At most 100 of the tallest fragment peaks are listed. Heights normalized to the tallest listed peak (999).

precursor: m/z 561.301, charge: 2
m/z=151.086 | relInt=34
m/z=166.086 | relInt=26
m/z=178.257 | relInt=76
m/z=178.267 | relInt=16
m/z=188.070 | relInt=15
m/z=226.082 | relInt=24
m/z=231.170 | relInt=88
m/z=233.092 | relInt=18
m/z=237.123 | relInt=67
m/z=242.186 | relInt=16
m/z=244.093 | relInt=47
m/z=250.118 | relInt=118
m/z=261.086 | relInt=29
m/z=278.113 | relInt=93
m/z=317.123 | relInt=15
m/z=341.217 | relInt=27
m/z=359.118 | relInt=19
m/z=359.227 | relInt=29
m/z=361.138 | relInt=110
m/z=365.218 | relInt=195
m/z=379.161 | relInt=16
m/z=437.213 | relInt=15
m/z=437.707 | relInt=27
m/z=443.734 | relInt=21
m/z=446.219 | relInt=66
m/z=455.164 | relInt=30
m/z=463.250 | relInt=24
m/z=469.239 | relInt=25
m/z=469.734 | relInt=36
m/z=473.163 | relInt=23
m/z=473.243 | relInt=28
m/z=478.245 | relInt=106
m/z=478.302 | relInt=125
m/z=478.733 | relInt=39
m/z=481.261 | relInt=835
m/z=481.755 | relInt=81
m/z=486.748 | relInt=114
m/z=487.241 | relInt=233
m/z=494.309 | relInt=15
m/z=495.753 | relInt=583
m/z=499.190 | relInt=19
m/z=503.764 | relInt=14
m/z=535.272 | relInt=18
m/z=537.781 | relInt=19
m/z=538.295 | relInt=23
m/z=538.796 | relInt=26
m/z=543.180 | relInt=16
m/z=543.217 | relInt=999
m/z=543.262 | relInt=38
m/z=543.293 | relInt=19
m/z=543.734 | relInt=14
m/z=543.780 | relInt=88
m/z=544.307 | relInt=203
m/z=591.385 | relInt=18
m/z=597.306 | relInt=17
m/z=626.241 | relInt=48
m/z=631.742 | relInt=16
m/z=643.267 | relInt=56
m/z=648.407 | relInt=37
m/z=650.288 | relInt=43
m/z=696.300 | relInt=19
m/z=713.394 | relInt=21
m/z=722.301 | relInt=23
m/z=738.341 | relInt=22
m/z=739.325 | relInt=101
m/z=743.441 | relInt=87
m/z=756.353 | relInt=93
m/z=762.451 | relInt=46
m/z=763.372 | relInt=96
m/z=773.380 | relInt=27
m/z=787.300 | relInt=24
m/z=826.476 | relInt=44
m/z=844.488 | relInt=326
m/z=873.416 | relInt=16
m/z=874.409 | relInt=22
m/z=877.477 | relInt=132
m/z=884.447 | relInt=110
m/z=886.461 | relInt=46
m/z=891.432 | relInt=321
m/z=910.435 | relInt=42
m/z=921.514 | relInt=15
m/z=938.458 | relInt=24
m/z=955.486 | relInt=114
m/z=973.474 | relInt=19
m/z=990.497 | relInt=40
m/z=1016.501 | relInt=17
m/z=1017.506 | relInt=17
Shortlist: {"NYTDRIQVL": "very high"}
Modifications: none; Explained intensity: 35%; Protein: 3',5'-cyclic-AMP phosphodiesterase 4B (PDE4B, Q07343); Position in protein: 548-556; Organism: Homo sapiens; Neutral mass: 1120.587 Da; Order taken from the database: N1-Y2, D4-R5
Peak labels: [(495.753, "b8^2+"), (844.488, "y7"), (891.432, "b7"), (487.241, "b8-NH3^2+"), (250.118, "a2"), (486.748, "b8-H2O^2+"), (763.372, "b6"), (278.113, "b2"), (231.170, "y2"), (743.441, "y6"), (446.219, "b7^2+"), (826.476, "y7-H2O"), (650.288, "b5"), (990.497, "b8"), (359.227, "y3"), (261.086, "b2-NH3"), (341.217, "y3-H2O"), (437.707, "b7-NH3^2+"), (874.409, "b7-NH3"), (973.474, "b8-NH3"), (873.416, "b7-H2O"), (379.161, "b3"), (437.213, "b7-H2O^2+")]
Probable second peptide in the scan: NEDNGIIKAF, 2+, precursor 560.79. Ions: y1 166.086, y2 237.123, b2 244.093, b3 359.118, y3 365.218, b4 473.163, y4 478.302, y5 591.385, b6 643.267, y6 648.407, b7 756.353, y7 762.451, y8 877.477, b8 884.447, b9 955.486

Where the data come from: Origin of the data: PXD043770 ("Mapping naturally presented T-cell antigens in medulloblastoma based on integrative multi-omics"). The sample material stems from Homo sapiens. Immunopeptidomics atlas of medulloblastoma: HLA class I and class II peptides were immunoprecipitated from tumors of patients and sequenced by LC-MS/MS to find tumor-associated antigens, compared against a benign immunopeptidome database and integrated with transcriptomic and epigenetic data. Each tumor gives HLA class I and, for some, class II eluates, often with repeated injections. Conditions of this sample: material: brain tumor tissue; clinical group: medulloblastoma; extract: HLA class I immunoprecipitation (W6/32). The spectra come from peptides that were not subjected to protease digestion. Instrument used: Orbitrap Fusion Lumos. Fragmentation used: CID.